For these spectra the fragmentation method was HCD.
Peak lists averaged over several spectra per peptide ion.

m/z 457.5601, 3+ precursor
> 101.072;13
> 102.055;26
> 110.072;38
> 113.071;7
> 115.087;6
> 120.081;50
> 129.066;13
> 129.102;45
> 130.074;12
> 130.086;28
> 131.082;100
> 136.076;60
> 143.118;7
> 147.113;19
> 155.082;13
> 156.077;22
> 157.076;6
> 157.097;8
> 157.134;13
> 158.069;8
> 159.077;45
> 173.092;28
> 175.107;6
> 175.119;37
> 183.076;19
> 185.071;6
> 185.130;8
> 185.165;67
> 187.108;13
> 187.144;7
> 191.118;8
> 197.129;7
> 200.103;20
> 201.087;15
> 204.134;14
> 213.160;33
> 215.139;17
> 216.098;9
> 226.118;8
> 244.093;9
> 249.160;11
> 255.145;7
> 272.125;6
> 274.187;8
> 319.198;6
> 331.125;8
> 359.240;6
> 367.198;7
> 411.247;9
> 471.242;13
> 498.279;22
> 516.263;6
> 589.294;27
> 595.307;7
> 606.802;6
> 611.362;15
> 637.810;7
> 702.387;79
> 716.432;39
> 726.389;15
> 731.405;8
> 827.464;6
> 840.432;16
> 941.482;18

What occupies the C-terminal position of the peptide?
Arginine (R)

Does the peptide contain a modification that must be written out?
No, there is none to report.

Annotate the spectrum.
- 175.119: y1
- 274.187: y2
- 411.247: y3
- 498.279: y4
- 611.362: y5
- 726.389: y6
- 840.432: y7
- 941.482: y8
- 471.242: y8++
- 606.802: y11++
- 159.077: b2
- 216.098: b3
- 331.125: b4
- 131.082: a2
- 244.093: internal AGD
- 272.125: internal GDV
- 110.072: immonium H

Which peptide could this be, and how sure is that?
SAGDVTNDLSHVR [secure]

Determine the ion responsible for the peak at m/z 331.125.
Peak m/z 331.125 -> b4: the first 4 residues (SAGD), charge 1+.

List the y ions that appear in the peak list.
y1, y2, y3, y4, y5, y6, y7, y8 and y11.